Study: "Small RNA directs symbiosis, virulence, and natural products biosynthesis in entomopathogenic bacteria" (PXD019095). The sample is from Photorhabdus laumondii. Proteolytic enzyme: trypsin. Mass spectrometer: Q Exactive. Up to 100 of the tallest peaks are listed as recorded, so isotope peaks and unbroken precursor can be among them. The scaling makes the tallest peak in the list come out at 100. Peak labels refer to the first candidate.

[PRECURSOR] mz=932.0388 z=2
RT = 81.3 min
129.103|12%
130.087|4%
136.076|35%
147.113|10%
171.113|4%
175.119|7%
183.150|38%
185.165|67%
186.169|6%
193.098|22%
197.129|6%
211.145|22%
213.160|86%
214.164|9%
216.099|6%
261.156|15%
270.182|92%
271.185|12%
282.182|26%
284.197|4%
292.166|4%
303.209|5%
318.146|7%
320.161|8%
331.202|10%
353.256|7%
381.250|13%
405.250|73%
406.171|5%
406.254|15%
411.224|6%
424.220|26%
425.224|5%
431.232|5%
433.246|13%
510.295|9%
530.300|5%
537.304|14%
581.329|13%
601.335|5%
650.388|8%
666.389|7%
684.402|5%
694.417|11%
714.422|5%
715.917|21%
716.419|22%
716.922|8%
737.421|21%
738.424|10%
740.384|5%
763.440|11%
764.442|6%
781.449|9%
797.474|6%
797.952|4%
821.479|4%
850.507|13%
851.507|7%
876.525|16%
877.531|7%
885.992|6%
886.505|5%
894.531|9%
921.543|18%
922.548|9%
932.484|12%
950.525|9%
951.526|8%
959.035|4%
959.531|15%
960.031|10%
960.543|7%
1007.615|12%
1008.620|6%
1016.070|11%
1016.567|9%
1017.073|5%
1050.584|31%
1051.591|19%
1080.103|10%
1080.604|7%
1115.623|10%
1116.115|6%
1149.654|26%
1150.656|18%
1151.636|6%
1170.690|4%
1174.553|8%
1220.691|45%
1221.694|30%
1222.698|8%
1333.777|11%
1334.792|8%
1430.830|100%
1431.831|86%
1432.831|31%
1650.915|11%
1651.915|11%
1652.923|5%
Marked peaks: 147.113 = y1, 261.156 = y2, 424.220 = y3, 537.304 = y4, 650.388 = y5, 737.421 = y6, 850.507 = y7, 921.543 = y8, 1050.584 = y9, 1149.654 = y10, 1220.691 = y11, 1333.777 = y12, 1430.830 = y13, 715.917 = y13(2+), 1650.915 = y15, 213.160 = b2, 270.182 = b3, 433.246 = b4, 530.300 = b5, 714.422 = b7, 129.103 = y1-18, 130.087 = y1-17, 185.165 = a2, 405.250 = a4, 171.113 = AV internal, 183.150 = PI-28 internal, 211.145 = PI internal, 282.182 = PIA internal, 284.197 = IAV internal, 318.146 = GYP internal, 320.161 = VGY internal, 381.250 = PIAV internal, 431.232 = GYPI internal, 510.295 = PIAVE internal, 581.329 = PIAVEA internal, 136.076 = Imm-Y, 186.169 = a2+i, 214.164 = b2+i, 271.185 = b3+i, 406.254 = a4+i, 425.224 = y3+i, 716.419 = y13(2+)+i, 716.922 = y13(2+)+2i, 738.424 = y6+i, 851.507 = y7+i, 922.548 = y8+i, 1051.591 = y9+i, 1150.656 = y10+i, 1221.694 = y11+i, 1222.698 = y11+2i, 1334.792 = y12+i, 1431.831 = y13+i, 1432.831 = y13+2i, 1651.915 = y15+i, 1652.923 = y15+2i
Interpretation: LVGYPIAVEALSLIYNK [0.99]
Modified residues: none | Precursor mass error: +4.1 ppm | Bonds covered: 15 of 16 | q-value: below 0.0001 | From protein: Maltodextrin-binding protein (malE, A0A6L9JMS6) | Position in protein: 132-148 | Protein's organism: Photorhabdus laumondii | Precursor neutral mass: 1862.063 Da